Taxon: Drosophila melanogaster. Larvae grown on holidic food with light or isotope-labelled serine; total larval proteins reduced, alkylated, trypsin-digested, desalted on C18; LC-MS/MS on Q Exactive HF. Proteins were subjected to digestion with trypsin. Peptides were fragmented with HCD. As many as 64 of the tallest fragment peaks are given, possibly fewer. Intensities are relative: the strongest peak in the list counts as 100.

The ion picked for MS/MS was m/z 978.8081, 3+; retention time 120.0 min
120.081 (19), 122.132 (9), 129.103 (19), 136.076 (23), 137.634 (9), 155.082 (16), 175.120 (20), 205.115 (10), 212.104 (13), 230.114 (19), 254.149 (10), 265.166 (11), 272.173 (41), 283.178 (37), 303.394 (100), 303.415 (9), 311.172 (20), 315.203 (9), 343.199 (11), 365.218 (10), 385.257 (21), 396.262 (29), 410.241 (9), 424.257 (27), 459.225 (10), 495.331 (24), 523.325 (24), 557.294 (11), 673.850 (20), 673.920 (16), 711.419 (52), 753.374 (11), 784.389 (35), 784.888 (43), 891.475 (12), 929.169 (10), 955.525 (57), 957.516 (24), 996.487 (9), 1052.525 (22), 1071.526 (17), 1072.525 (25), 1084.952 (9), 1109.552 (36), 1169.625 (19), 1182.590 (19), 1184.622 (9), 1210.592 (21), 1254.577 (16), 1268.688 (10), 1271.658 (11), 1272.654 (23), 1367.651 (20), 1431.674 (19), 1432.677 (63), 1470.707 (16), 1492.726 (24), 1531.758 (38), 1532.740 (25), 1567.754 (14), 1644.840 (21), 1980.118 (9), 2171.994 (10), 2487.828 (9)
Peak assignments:
175.120  y(1) +R
753.374  y(6)
1052.525  y(9) +PTT
1109.552  y(10) +G
1210.592  y(11) +T
1470.707  y(13) +PY
1567.754  y(14) +P
784.389  y(14) 2+
996.487  b(8)
1254.577  b(10) +EE
1367.651  b(11) +L
1182.590  y(21)-NH3 2+
120.081  Imm-F
136.076  Imm-Y
784.888  y(14) 2+ M+1
Leading candidate: FDKYQSNLEELPPYTGPTTFIC[Carbamidomethyl]GTR
Reliability: 90%
Molecular formula: C132H196N32O42S | Calculated monoisotopic mass: 2933.3906 Da | Precursor error: +4.1 ppm | Share of listed intensity explained: 24% | Precursor neutral mass: 2933.402 Da | Order taken from the database: F1-L8, P13-Y14, P17-T19, F20-T24
Probable second peptide in the scan: GPGVLVC[Carbamidomethyl]SIDNMPTQLPR [z=2] - b(2) 155.082, b(3) 212.104, y(2) 272.173, b(4) 311.172, y(3) 385.257, b(5) 424.257, b(6) 523.325, y(6) 711.419, y(9) 1071.526, y(10) 1184.622, y(12) 1431.674